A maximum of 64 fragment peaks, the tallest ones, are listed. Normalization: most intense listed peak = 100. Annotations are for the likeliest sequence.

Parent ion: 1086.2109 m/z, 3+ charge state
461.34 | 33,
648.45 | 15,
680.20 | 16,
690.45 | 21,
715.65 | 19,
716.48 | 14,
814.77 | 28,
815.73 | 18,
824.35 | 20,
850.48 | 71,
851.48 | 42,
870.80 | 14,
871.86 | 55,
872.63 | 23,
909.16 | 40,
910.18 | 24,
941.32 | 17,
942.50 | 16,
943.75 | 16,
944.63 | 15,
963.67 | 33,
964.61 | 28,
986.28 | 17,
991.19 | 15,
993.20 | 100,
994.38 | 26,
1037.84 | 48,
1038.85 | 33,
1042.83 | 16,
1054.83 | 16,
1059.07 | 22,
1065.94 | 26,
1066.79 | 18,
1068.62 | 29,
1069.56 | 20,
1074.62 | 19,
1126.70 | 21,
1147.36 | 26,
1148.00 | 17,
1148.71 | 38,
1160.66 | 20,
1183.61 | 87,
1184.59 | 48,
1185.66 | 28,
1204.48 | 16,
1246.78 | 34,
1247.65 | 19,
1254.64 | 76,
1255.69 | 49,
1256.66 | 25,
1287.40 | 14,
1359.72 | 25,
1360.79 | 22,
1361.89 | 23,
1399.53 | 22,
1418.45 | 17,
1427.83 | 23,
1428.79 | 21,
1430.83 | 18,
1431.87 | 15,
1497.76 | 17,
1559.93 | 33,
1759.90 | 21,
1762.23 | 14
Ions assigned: y4 = 461.34 | y6 +TQ = 690.45 | y7 +C[+57.0215] = 850.48 | y8 +L = 963.67 | y9 +Y = 1126.70 | y10 +G = 1183.61 | y11 +A = 1254.64 | y14 +GSV = 1497.76 | y22++ = 1148.71 | b13 = 1246.78 | b14 +L = 1359.72 | b15 +A = 1430.83 | b16 +E = 1559.93 | b17++ +S = 824.35 | b18 +I = 1759.90 | b19++ +G = 909.16 | b22++ +SVA = 1037.84 | b24++ +GY = 1148.00 | b25++ +L = 1204.48 | b20-H2O++ = 943.75 | b21-H2O++ = 993.20 | b29-H2O++ = 1418.45 | y7 iso1 = 851.48 | y10 iso1 = 1184.59 | b13 iso1 = 1247.65 | y11 iso1 = 1255.69 | b14 iso1 = 1360.79 | b15 iso1 = 1431.87
Match: [-17.0265]-QPFGLLHGGASVVLAESIGSVAGYLC[+57.0215]TQGEQK
ID confidence: near certain
PTMs: cyclisation to pyroglutamate on the N-terminus and carbamidomethylation on C26; Mass error: -3.8 ppm; Intensity explained: 56%; Order not fixed by the main ion series: Q1-A10, S11-V13, S20-V21, T27-Q28, G29-K32

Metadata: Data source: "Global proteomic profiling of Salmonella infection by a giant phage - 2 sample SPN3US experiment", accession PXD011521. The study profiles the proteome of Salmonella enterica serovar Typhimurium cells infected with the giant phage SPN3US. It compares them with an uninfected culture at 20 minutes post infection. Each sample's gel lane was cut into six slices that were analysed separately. Peptides were generated by digestion with trypsin. The instrument used was LTQ Orbitrap Velos. Fragment tolerance: 0.5 m/z.